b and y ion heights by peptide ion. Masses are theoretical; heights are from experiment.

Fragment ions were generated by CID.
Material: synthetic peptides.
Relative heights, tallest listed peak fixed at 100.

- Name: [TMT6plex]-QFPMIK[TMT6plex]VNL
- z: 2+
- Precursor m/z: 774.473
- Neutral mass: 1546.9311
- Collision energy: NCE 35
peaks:
358.229 | 59 (b1);
473.801 | 16 (y6++);
505.297 | 57 (b2);
522.328 | 2 (y7++);
595.862 | 6 (y8++);
602.350 | 59 (b3);
651.904 | 59 (b7++);
702.471 | 21 (y4);
708.926 | 99 (b8++);
733.390 | 10 (b4);
815.555 | 8 (y5);
846.474 | 15 (b5);
946.596 | 6 (y6);
1043.648 | 100 (y7);
1190.717 | 43 (y8);
1203.732 | 1 (b6);
1302.801 | 2 (b7)

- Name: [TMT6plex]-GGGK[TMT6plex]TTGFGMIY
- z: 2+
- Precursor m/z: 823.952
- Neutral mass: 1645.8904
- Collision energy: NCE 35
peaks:
480.798 | 2 (b6++);
509.308 | 4 (b7++);
582.843 | 10 (b8++);
611.353 | 32 (b9++);
676.873 | 100 (b10++);
733.416 | 69 (b11++);
758.492 | 2 (b4);
859.540 | 1 (b5);
960.588 | 1 (b6);
1221.699 | 1 (b9);
1352.740 | 2 (b10)

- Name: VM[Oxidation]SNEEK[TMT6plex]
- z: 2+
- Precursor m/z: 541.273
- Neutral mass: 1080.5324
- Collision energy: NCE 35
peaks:
247.111 | 24 (b2);
334.143 | 6 (b3);
376.276 | 45 (y1);
418.222 | 3 (y5++);
448.186 | 6 (b4);
491.739 | 17 (y6++);
505.318 | 42 (y2);
577.229 | 16 (b5);
634.361 | 15 (y3);
706.271 | 8 (b6);
748.404 | 12 (y4);
835.436 | 100 (y5)

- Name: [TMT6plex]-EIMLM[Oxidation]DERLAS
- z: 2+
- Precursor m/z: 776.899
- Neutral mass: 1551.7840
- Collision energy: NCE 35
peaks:
359.213 | 6 (b1);
446.272 | 6 (y4);
472.297 | 6 (b2);
575.315 | 100 (y5);
603.337 | 12 (b3);
632.317 | 12 (b8++);
688.859 | 6 (b9++);
716.421 | 12 (b4);
724.378 | 29 (b10++);
978.484 | 59 (b6)

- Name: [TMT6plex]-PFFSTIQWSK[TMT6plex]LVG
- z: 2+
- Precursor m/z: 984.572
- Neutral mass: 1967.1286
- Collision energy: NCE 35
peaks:
474.291 | 8 (b2);
523.813 | 1 (y7++);
621.360 | 17 (b3);
645.450 | 6 (y4);
674.395 | 1 (y10++);
708.392 | 9 (b4);
732.482 | 15 (y5);
809.440 | 14 (b5);
821.464 | 1 (y12++);
840.979 | 59 (b10++);
897.521 | 100 (b11++);
918.561 | 19 (y6);
922.524 | 14 (b6);
947.056 | 93 (b12++);
1046.620 | 16 (y7);
1050.582 | 14 (b7);
1159.704 | 8 (y8);
1236.661 | 7 (b8);
1260.751 | 5 (y9);
1323.693 | 5 (b9);
1347.783 | 14 (y10);
1494.852 | 4 (y11);
1794.035 | 1 (b11)

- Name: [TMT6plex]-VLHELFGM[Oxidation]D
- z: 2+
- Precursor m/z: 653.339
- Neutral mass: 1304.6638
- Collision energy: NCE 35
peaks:
281.080 | 11 (y2);
329.239 | 5 (b1);
338.102 | 12 (y3);
354.716 | 23 (b4++);
411.258 | 36 (b5++);
442.323 | 9 (b2);
485.170 | 52 (y4);
513.303 | 76 (b7++);
579.382 | 24 (b3);
586.820 | 100 (b8++);
598.254 | 11 (y5);
708.424 | 29 (b4);
727.297 | 6 (y6);
821.508 | 58 (b5);
864.356 | 5 (y7);
968.577 | 39 (b6);
977.440 | 3 (y8);
1025.598 | 14 (b7)